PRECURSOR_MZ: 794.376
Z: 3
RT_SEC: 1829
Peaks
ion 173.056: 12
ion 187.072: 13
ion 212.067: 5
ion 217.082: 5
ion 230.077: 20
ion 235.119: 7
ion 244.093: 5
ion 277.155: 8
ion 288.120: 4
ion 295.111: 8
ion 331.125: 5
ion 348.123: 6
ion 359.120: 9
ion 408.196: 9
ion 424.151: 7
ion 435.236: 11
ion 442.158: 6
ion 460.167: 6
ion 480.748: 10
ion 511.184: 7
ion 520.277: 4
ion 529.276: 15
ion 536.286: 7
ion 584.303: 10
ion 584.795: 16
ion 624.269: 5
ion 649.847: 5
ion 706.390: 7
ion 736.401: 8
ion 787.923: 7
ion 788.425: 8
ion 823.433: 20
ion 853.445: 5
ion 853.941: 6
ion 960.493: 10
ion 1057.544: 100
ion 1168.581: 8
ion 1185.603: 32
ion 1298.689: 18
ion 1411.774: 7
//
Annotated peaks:
435.236: y3 +PYR
536.286: y4 +T
736.401: y6 +SI
823.433: y7 +S
960.493: y8 +H
480.748: y8++
1057.544: y9 +P
529.276: y9++
1185.603: y10 +Q
1298.689: y11 +I
649.847: y11++
1411.774: y12 +L
706.390: y12++
787.923: y13++ +Y
853.445: y14++ +M
173.056: b2 +N[Deamidated]G
230.077: b3 +G
359.120: b4 +E
460.167: b5 +T
1168.581: y10-NH3
584.303: y10-H2O++
584.795: y10-NH3++
212.067: b3-H2O
442.158: b5-H2O
331.125: a4
187.072: int GE
217.082: int SE
235.119: int PH
244.093: int GGE
277.155: int YL
288.120: int GET
295.111: int MY
348.123: int SEM
408.196: int MYL
511.184: int SEMY
788.425: y13++ 13C
853.941: y14++ 13C
Sequence: N[Deamidated]GGETSEMYLIQPHSSITPYR
Probability correct: 98%
Modified residues: deamidation on N1; Elemental formula: C103H157N27O36S; Calculated monoisotopic mass: 2380.1005 Da; Bond coverage: 15 of 20; Neutral mass: 2380.106 Da; Order not shown by the fragments: N1-G2, S6-E7, S16-I17, P19-R21

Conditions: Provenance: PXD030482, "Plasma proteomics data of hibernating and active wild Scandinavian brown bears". The sample under study is from Ursus arctos arctos. Sample conditions: material: blood plasma (EDTA); extract: 50K MWCO filter permeate. Proteolytic enzyme: trypsin. Instrument = Q Exactive HF; fragmentation = HCD.